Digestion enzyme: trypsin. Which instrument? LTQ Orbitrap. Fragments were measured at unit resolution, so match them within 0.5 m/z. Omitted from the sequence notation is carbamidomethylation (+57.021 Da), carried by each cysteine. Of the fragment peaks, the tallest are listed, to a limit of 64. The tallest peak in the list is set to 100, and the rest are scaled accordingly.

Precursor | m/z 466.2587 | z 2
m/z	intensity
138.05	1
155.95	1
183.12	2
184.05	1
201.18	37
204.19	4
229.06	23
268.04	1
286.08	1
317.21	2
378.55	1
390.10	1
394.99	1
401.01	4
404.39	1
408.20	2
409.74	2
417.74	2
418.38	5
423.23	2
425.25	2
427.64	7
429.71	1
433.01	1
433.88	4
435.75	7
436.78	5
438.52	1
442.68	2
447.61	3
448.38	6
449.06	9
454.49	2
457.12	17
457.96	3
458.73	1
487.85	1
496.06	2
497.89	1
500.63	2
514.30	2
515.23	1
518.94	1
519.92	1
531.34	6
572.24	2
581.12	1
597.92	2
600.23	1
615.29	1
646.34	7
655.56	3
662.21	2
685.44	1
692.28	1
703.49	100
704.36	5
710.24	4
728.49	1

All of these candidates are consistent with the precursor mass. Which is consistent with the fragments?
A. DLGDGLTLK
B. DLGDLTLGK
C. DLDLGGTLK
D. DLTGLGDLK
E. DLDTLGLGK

B fits best. Counting the matched b and y ions gives 7 for A, 12 for B, 5 for C, 3 for D and 6 for E.

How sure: secure, 99%
Explained peaks:
y7: 703.49
a2: 201.18
b2: 229.06
parent-H2O 2+: 457.12
y6: 646.34
y5: 531.34
y4: 418.38
y7 isotope: 704.36
y2: 204.19
b7-H2O: 710.24